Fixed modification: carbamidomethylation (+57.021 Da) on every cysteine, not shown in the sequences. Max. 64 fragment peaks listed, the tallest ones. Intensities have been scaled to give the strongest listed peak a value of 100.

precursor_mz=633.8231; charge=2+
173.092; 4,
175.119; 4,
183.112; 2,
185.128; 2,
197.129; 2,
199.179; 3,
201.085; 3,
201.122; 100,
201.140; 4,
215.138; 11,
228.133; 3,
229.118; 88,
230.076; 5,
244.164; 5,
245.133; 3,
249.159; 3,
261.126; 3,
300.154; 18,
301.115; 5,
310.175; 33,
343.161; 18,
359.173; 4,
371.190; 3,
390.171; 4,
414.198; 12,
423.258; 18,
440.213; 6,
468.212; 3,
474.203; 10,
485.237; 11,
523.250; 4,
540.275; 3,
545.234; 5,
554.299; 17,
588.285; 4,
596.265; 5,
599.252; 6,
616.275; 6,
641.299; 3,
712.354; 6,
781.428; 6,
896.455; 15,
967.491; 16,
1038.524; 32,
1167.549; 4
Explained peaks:
173.092 int. EA-CO
201.085 int. EA
201.122 a2
228.133 int. NL
229.118 b2
230.076 int. DN
245.133 int. LM
300.154 b3
301.115 int. ADN
310.175 y2
343.161 int. DNL
359.173 int. NLM
371.190 b4
414.198 int. ADNL
423.258 y3
440.213 y7-NH3(2+)
468.212 b5-H2O
474.203 int. DNLM
554.299 y4
781.428 y6
896.455 y7
967.491 y8
1038.524 y9
1167.549 y10
Assignment: VEAADNLMIYK
Reliability: 0.99
Elemental formula: C56H91N13O18S | Calculated mass: 1265.6326 Da | Backbone bonds with an ion: 8 of 10 | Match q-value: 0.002 | Observed mass: 1265.632 Da

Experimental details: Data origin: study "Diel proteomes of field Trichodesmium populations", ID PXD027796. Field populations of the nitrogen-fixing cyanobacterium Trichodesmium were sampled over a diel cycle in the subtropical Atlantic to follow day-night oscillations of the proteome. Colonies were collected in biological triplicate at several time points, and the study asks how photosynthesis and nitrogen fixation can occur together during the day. Sample details: organism: Trichodesmium; material: colonies of mixed morphology; setting: open ocean surface, subtropical Atlantic; extract: SDS protein extract, tryptic digest. Protease used: trypsin. Spectrometer: Q Exactive HF.